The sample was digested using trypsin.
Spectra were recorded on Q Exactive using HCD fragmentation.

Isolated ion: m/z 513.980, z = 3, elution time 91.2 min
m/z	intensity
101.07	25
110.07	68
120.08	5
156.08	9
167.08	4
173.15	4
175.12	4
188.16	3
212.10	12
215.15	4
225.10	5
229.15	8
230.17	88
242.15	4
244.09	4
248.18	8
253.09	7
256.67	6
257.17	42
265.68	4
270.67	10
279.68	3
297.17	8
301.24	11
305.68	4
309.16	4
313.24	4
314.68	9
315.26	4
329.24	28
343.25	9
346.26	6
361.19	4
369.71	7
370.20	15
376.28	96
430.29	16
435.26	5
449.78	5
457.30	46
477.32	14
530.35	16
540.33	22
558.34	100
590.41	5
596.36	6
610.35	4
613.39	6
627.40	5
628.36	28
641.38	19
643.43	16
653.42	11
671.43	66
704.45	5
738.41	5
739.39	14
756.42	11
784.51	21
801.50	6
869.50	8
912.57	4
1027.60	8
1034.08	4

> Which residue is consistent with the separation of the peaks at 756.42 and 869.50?
Difference 113.08, in line with leucine or isoleucine (L/I) (residue mass 113.08).

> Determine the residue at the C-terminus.
The residue is lysine (K).

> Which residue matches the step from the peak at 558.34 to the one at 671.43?
The interval measures 113.09 and matches leucine or isoleucine (L/I), residue mass 113.08.

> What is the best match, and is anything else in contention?
[+229.1629]-VQTLLQDHK[+229.1629]
Certainty: confident, 99%

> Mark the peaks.
ion	m/z
imm(Q)	101.07
imm(H)	110.07
internal-DH-CO	225.10
whole tag	230.17
internal-LQ	242.15
internal-QD	244.09
internal-DH	253.09
y2(2+)	257.17
a1	301.24
y3-H2O(2+)	305.68
y3(2+)	314.68
b1	329.24
y4-H2O(2+)	369.71
y4-NH3(2+)	370.20
y1	376.28
y5(2+)	435.26
b2	457.30
a3	530.35
b3-H2O	540.33
b3	558.34
y3-H2O	610.35
y3	628.36
a4	643.43
b4-H2O	653.42
b4	671.43
y4-H2O	738.41
y4-NH3	739.39
y4	756.42
b5	784.51
y5	869.50
b6	912.57
b7	1027.60

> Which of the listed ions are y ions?
y1, y2, y3, y4 and y5.

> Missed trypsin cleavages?
No, none.

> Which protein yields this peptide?
Mitochondrial nicotinamide adenine dinucleotide transporter SLC25A51 (Slc25a51, Q5HZI9), residues 142 to 150.